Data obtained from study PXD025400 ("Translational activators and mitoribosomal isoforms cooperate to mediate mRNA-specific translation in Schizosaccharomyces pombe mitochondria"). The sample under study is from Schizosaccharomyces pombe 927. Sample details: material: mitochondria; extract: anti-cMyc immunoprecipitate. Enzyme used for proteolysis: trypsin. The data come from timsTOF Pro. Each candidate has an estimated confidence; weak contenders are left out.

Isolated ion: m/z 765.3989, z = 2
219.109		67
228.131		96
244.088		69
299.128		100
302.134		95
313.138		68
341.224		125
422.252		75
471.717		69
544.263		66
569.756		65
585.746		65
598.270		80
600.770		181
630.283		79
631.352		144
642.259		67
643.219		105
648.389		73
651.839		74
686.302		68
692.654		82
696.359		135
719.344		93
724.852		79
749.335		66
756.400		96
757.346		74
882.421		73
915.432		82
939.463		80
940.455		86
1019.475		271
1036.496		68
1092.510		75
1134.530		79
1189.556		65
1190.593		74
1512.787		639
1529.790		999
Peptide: QVIVAHYSDEIQK (prob. 0.90)
PTMs: none
Calculated mass: 1528.7886 Da
Error: -3.5 ppm
Explained intensity: 41%
Protein match: Long-chain-fatty-acid--CoA ligase 2 (lcf2, Q9P7D7)
Residues: 671-683
Species: Schizosaccharomyces pombe
Stretches of unproven order: Q1-V2, V4-A5, S8-K13
Fragment matches:
b(2)	228.13
b(3)	341.22
b(6)-NH3	631.35
b(6)	648.39
y(11)++	651.84
y(6)	719.34
p-H2O++	756.40
y(7)	882.42
y(8)	1019.48
p	1529.79